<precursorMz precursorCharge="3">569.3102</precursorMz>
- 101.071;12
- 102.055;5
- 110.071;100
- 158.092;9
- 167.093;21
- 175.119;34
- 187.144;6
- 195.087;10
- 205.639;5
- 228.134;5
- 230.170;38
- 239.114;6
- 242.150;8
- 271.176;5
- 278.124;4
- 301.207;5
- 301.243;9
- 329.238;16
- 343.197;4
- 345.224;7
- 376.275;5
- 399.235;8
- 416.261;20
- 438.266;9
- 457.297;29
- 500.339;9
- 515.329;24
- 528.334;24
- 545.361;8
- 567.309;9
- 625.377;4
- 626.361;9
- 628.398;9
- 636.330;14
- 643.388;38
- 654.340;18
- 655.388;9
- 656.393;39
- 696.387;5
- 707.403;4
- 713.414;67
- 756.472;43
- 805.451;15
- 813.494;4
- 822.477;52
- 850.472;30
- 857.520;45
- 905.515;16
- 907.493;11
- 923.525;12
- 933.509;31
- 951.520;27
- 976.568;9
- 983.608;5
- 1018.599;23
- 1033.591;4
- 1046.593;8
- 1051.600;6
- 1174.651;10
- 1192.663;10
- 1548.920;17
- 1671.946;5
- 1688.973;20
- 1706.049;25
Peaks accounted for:
102.055 imm(E)
110.071 imm(H)
230.170 whole tag
301.207 b1
438.266 b2
567.309 b3
636.330 b4-H2O
654.340 b4
713.414 b9 2+
Leading candidate: (tmt)-AHESVVK(tmt)SEDF
Assignment confidence: possible
Neutral mass: 1704.909 Da

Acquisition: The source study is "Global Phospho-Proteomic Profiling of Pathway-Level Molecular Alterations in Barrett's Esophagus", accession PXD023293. Source species: Homo sapiens. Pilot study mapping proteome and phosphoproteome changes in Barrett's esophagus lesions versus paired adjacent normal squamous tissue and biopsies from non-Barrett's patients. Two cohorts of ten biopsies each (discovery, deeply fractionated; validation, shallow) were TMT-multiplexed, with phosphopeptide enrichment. Conditions of this sample: material: esophageal biopsy; multiplexed: Barrett's esophagus, paired adjacent normal and non-Barrett's control biopsies. The protease here was trypsin. Acquisition instrument: Q Exactive HF-X. These are deconvoluted peaks, so an ion of higher charge, the precursor included, can appear at its 1+ m/z.